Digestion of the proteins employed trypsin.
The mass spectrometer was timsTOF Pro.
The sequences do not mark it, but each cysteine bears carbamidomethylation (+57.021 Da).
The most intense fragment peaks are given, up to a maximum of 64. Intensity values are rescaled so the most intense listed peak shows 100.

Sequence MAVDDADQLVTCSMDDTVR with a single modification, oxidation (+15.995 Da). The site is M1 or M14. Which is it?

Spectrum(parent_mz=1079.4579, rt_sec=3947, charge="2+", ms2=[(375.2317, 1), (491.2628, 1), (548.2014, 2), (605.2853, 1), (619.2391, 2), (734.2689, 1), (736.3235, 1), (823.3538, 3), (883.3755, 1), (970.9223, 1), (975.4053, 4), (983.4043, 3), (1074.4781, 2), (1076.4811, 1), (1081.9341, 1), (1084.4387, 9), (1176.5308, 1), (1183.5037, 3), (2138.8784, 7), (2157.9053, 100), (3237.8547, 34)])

Modification at M1 explains b9 at 975.4053, y8 at 983.4043 and y9 at 1084.4387; modification at M14 does not. The site turns out to be M1: M(+15.99)AVDDADQLVTCSMDDTVR.

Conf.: 99%
Fragment matches:
y3	375.2317
b5	548.2014
y5	605.2853
b6	619.2391
b7	734.2689
y6	736.3235
y7	823.3538
b9	975.4053
y8	983.4043
b10	1074.4781
y9	1084.4387
y10	1183.5037
precursor	2157.9053